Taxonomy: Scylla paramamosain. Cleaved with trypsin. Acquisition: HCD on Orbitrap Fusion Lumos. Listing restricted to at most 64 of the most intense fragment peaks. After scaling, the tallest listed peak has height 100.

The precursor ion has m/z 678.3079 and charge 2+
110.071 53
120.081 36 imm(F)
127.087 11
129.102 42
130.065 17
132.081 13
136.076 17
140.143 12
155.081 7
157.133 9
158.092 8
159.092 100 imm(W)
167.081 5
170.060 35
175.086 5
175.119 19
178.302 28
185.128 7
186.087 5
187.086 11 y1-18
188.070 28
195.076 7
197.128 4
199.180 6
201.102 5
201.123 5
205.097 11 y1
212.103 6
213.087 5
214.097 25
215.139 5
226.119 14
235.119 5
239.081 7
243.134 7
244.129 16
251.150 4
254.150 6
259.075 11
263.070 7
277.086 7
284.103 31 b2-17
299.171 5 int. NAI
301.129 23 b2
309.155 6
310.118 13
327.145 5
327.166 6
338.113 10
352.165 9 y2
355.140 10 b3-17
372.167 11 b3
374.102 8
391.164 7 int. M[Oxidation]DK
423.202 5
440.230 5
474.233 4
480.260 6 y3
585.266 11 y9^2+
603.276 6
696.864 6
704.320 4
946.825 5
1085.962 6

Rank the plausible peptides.
WNAIEM[Oxidation]DKFW (near certain)

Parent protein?
Tyrosinase copper-binding domain-containing protein (O3P69_015398, A0AAW0T4D3), residues 523 to 532; the same sequence is also encoded elsewhere (other genes: 2).